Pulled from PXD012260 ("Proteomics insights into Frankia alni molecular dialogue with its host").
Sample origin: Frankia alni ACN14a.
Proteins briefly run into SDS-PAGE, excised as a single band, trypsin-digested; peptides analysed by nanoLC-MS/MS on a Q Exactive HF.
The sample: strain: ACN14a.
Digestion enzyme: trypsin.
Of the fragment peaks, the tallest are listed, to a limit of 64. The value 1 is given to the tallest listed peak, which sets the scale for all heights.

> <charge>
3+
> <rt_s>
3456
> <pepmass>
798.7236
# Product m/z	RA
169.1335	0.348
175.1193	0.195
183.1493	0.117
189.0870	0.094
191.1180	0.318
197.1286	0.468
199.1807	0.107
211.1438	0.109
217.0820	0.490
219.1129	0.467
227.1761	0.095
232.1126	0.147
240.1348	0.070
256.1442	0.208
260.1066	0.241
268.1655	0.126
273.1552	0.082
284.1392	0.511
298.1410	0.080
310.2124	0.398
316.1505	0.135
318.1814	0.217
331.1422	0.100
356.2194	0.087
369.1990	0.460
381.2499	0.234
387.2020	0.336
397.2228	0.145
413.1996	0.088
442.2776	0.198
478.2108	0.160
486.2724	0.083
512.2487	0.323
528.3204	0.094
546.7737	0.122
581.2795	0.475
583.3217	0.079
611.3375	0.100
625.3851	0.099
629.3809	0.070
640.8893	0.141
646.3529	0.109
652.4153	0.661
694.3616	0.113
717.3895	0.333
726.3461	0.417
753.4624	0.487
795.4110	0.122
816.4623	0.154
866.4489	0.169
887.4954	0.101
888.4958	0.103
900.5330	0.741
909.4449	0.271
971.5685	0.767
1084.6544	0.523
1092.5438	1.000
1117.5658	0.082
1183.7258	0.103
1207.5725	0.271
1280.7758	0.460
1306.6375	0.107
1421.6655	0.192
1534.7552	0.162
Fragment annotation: 175.1193: y1, 369.1990: y3, 581.2795: y5, 694.3616: y6, 795.4110: y7, 866.4489: y8, 1092.5438: y10, 546.7737: y10²⁺, 1207.5725: y11, 1306.6375: y12, 1421.6655: y13, 1534.7552: y14, 909.4449: y16²⁺, 219.1129: b2, 318.1814: b3, 478.2108: b4, 191.1180: a2, 298.1410: internal PEA, 397.2228: internal PWL, 512.2487: internal PWLD, 726.3461: internal PWLDVD
Hits:
* AFVC(+57.02)VPWLDVDPEATLPDHGR - almost certain
Mods: carbamidomethylation on C4; Chemical formula: C108H160N28O32S; Monoisotopic mass: 2393.1474 Da; Matched intensity: 36%; Bonds covered: 15 of 20; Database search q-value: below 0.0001; Protein: 2-amino-4-hydroxy-6-hydroxymethyldihydropteridine diphosphokinase (folK, Q0RB57); Position in protein: 132-152; Protein's organism: Frankia alni; Observed mass: 2393.149 Da; Stretches of unproven order: A1-F2, P6-W7, P12-E13, P17-D18, H19-G20
Probable second peptide in the scan: SEVPVLAFTPIPAVR (2+), giving 217.0820: b2, 316.1505: b3, 442.2776: y4, 652.4153: y6, 753.4624: y7, 900.5330: y8, 971.5685: y9, 1084.6544: y10, 1183.7258: y11, 1280.7758: y12